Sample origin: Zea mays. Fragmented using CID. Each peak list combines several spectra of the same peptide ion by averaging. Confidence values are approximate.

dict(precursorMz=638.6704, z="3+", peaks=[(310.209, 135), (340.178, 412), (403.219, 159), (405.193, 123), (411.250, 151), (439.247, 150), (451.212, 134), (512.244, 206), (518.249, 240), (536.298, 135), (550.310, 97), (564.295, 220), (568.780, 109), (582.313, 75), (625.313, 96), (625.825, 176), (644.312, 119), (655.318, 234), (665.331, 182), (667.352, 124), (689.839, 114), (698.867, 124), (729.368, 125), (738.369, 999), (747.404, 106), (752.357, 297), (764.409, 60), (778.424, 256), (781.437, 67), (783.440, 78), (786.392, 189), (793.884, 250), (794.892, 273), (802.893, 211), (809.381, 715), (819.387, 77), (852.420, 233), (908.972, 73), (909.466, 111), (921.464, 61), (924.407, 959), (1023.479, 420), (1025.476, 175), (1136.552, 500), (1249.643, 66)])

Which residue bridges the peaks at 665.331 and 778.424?
The distance between the peaks is 113.093, which fits the residue mass of leucine or isoleucine (L/I), 113.084.

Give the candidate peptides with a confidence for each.
PIVEPEILVDGPHDIDR, secure

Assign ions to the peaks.
403.22 = y3, 518.25 = y4, 655.32 = y5, 752.36 = y6, 809.38 = y7, 405.19 = y7++, 924.41 = y8, 1023.48 = y9, 512.24 = y9++, 1136.55 = y10, 568.78 = y10++, 1249.64 = y11, 625.31 = y11++, 689.84 = y12++, 738.37 = y13++, 802.89 = y14++, 852.42 = y15++, 908.97 = y16++, 310.21 = b3, 439.25 = b4, 536.30 = b5, 665.33 = b6, 778.42 = b7, 698.87 = b13++, 729.37 = y13-H2O++, 793.88 = y14-H2O++, 411.25 = a4, 340.18 = internal-PEI, 667.35 = internal-PEILVD, 909.47 = y16++ M+1

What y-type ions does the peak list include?
y3, y4, y5, y6, y7, y8, y9, y10, y11, y12, y13, y14, y15 and y16.